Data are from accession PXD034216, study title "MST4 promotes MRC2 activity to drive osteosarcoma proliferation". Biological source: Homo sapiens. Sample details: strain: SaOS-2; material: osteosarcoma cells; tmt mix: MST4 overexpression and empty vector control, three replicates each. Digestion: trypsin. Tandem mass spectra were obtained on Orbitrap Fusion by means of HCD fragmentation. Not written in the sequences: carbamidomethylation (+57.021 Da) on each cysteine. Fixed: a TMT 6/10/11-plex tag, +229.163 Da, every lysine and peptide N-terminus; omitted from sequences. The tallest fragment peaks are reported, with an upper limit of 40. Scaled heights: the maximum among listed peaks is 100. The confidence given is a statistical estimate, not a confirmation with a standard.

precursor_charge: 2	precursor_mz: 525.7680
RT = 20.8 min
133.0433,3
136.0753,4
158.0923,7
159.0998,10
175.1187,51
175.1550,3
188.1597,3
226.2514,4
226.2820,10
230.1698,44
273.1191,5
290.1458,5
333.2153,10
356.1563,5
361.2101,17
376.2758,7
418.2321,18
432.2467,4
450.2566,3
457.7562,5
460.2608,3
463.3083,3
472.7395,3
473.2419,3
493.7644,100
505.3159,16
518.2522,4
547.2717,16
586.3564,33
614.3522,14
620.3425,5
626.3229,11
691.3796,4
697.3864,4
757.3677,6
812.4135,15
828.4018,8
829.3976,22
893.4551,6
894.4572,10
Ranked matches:
1) MGPVM[+15.9949]DR, confident
Monoisotopic mass: 1049.5201 Da
Mass error: +1.3 ppm
Share of listed intensity explained: 66%
Taxon: Homo sapiens
Neutral mass: 1049.521 Da
Peak identities:
- y1-NH3, 158.0923
- y1, 175.1187
- tag ion, 230.1698
- y2-NH3, 273.1191
- y2, 290.1458
- a1, 333.2153
- b1, 361.2101
- b2, 418.2321
- precursor-CH4SO++, 493.7644
- a4, 586.3564
- b4, 614.3522
- y6-CH4SO, 626.3229
- b5-CH4SO, 697.3864
- b6-CH4SO, 812.4135